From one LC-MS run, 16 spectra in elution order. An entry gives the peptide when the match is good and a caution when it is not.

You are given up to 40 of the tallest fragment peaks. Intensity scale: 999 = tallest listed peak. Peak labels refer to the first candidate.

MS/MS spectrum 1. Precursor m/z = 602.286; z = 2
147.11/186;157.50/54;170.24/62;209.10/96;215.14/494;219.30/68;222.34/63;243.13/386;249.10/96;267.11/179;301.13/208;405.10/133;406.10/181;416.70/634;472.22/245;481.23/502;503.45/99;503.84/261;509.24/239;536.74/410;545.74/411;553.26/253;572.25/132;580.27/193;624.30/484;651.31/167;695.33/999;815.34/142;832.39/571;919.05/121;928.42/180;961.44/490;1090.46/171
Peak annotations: nothing assigned
Best hit: no peptide assigned

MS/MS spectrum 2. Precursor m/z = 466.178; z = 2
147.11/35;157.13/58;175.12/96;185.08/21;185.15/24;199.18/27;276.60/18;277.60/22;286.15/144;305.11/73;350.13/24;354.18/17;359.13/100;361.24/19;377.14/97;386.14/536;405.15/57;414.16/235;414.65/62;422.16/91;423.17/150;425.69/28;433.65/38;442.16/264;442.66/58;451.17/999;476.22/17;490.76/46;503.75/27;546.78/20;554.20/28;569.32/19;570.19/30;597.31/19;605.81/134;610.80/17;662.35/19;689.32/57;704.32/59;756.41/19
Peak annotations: nothing assigned
Best hit: unassigned

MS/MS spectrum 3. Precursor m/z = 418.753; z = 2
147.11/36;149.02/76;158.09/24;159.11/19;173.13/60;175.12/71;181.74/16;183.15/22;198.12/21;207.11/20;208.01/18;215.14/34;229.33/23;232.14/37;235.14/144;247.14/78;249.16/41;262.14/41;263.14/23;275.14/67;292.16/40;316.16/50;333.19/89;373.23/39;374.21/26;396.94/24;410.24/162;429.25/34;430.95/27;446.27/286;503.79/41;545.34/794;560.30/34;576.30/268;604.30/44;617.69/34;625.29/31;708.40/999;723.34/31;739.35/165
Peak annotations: nothing assigned
Best hit: not identified

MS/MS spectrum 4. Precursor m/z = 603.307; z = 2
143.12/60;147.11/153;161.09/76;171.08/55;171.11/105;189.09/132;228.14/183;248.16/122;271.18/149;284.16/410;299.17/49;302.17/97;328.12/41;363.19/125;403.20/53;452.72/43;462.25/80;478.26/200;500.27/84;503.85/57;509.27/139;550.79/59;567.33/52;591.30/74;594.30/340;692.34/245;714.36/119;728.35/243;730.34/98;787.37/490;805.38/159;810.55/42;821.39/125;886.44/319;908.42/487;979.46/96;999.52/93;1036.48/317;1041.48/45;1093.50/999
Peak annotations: nothing assigned
Best hit: none found
Several fragments fit a peptide of similar m/z: IGGASETEVSEK [z=2] - 147.11 (y1), 171.11 (b2), 228.14 (b3), 299.17 (b4), 363.19 (y3), 462.25 (y4), 591.30 (y5), 821.39 (y7), 908.42 (y8), 979.46 (y9), 1036.48 (y10), 1093.50 (y11)

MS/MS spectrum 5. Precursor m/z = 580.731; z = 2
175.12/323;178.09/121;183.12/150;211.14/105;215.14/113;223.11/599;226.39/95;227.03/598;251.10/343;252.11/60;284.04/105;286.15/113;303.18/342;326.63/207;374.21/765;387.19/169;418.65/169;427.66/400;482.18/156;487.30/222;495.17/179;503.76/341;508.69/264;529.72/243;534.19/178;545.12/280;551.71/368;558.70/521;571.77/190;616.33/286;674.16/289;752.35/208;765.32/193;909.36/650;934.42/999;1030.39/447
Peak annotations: nothing assigned
Best hit: no peptide assigned

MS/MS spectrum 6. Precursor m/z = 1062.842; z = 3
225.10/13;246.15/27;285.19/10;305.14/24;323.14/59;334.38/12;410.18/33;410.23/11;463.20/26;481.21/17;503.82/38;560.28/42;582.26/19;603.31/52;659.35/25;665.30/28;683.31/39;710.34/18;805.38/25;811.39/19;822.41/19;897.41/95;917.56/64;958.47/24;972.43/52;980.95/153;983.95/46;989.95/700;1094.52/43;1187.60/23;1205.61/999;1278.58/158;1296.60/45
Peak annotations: nothing assigned
Best hit: none found

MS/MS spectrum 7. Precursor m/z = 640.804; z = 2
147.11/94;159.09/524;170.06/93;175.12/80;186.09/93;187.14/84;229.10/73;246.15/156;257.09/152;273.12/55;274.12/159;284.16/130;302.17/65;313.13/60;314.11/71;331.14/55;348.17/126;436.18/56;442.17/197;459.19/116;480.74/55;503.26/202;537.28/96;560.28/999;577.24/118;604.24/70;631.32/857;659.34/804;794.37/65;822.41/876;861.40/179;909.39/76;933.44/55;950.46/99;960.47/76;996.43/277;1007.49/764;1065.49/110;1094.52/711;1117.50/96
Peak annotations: nothing assigned
Best hit: no reliable match

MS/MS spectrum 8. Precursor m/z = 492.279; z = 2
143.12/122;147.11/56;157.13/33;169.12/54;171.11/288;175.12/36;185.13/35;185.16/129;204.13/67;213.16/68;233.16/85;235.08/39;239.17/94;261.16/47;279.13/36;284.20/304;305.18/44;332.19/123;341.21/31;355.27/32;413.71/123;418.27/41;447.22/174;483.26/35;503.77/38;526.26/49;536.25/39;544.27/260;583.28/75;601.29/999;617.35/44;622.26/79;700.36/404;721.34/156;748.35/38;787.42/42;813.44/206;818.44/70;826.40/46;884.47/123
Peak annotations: 147.11 (y1), 261.16 (y2), 700.36 (y7), 813.44 (y8), 171.11 (b2), 284.20 (b3), 341.21 (b4), 143.12 (a2)
Best hit: IGLGDPAVNK
Estimated confidence: favoured, 65%

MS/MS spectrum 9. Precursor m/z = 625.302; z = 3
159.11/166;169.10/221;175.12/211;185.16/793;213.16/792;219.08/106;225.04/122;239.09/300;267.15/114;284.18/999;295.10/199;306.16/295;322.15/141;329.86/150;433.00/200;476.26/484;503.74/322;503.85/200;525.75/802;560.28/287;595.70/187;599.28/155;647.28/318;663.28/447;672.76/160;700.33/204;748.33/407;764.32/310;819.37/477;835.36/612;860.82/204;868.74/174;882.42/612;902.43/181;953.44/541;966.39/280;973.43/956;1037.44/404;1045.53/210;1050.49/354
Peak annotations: nothing assigned
Best hit: unassigned

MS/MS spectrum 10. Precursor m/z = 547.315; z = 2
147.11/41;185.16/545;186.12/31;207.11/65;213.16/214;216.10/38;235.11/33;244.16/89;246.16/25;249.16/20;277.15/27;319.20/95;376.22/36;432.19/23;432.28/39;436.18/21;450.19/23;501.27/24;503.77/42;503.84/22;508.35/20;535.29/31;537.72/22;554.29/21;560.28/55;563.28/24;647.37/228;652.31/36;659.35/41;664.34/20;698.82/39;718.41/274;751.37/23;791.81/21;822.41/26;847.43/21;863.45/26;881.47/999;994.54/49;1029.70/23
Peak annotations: 147.11 (y1), 319.20 (y3), 432.28 (y4), 647.37 (y6), 718.41 (y7), 881.47 (y8), 994.54 (y9), 213.16 (b2), 376.22 (b3), 185.16 (a2), 207.11 (int. YA-CO), 216.10 (int. SQ), 235.11 (int. YA), 277.15 (int. IY), 450.19 (int. YASQ)
Best hit: VIYASQITAK
Estimated confidence: probable, 90%
Chemical formula: C50H84N12O15; Matched intensity: 78%

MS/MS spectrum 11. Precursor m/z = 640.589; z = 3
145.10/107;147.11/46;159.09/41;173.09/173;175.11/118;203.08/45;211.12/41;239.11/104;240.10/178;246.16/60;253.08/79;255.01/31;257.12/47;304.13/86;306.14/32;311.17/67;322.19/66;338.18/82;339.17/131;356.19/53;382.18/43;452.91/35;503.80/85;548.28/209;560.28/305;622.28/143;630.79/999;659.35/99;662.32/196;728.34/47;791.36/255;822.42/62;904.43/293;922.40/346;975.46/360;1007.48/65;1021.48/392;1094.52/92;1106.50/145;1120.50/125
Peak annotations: nothing assigned
Best hit: no reliable match

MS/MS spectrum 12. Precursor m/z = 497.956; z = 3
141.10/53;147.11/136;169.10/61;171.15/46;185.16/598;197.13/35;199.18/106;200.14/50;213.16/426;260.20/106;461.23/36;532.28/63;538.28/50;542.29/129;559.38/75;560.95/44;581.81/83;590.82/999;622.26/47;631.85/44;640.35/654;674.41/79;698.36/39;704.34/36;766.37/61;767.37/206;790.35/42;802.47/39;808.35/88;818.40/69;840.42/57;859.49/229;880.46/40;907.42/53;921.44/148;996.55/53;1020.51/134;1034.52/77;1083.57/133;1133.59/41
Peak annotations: 147.11 (y1), 1083.57 (y8), 542.29 (y8^2), 590.82 (y9^2), 640.35 (y10^2), 213.16 (b2), 185.16 (a2), 197.13 (int. VP)
Best hit: IVVPQLLQWHMK
Estimated confidence: uncertain, 40%

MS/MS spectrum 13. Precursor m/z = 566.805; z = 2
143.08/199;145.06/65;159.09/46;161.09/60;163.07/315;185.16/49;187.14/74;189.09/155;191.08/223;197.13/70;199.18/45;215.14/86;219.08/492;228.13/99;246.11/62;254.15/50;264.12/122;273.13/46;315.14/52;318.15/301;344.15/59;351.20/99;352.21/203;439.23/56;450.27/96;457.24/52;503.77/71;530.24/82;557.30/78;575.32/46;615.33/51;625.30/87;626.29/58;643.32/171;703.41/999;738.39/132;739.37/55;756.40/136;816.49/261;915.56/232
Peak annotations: nothing assigned
Best hit: none found

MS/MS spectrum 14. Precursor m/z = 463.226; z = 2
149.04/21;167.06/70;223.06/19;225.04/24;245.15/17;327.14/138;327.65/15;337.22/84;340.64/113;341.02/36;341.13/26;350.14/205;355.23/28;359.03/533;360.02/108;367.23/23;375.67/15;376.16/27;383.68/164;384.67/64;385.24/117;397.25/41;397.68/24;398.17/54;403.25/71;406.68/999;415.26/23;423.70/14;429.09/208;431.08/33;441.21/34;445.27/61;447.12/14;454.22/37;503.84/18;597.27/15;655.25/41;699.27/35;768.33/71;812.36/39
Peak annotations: nothing assigned
Best hit: unknown

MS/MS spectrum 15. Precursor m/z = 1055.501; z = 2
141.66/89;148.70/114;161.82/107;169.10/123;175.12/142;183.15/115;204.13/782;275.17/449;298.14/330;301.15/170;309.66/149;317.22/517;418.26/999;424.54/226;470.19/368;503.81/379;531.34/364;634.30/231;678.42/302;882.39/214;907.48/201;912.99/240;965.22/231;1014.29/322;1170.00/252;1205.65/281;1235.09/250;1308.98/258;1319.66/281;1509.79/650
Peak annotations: nothing assigned
Best hit: not identified

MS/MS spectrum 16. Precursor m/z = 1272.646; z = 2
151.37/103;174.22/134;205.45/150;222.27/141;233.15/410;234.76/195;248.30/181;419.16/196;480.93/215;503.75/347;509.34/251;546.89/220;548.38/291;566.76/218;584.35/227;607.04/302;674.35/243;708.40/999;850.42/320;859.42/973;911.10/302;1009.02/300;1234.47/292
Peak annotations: nothing assigned
Best hit: unassigned

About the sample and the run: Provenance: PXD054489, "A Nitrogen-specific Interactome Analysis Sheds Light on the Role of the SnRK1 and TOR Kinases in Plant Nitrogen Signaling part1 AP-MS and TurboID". Sample species: Arabidopsis thaliana. AP-MS: IgG magnetic bead purification of GSrhino baits, on-bead Trypsin/Lys-C digest. PL-MS: TurboID biotinylation, streptavidin enrichment under denaturing conditions, on-bead digest plus acid elution. Nano-LC on 50 cm µPAC C18 column, Q Exactive DDA top5, positive mode. Protein digestion was performed with trypsin. Measurements were performed with Q Exactive as the instrument.